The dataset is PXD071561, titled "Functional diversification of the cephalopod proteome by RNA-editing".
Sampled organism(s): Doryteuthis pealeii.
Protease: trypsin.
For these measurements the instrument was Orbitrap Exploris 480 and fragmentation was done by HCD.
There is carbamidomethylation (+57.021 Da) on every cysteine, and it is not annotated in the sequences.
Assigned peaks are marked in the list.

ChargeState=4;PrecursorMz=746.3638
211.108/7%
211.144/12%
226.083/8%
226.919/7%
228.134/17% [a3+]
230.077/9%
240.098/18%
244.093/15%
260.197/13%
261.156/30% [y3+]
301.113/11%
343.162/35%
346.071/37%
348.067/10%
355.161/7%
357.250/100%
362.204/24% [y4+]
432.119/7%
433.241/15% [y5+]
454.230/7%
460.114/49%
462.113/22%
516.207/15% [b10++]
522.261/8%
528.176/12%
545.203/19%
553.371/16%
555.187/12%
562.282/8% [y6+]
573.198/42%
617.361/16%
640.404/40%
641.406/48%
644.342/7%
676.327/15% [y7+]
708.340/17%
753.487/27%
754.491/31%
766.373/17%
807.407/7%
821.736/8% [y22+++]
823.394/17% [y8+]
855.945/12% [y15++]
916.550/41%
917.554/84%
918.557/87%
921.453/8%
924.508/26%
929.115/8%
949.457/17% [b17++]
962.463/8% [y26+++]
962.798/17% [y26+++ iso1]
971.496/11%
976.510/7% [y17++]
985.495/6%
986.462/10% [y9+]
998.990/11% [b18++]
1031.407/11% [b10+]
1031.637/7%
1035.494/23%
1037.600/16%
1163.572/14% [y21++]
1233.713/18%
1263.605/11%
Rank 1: PTGTYHGDSDLQLERINVYFNEATGGK (firm)
Mods: none | Formula: C130H196N36O45 | Error: +3.5 ppm | Explained intensity: 20% | From protein: Tubulin beta chain (A4D0I1) | Precursor neutral mass: 2981.426 Da | Specificity: one end was not made by the enzyme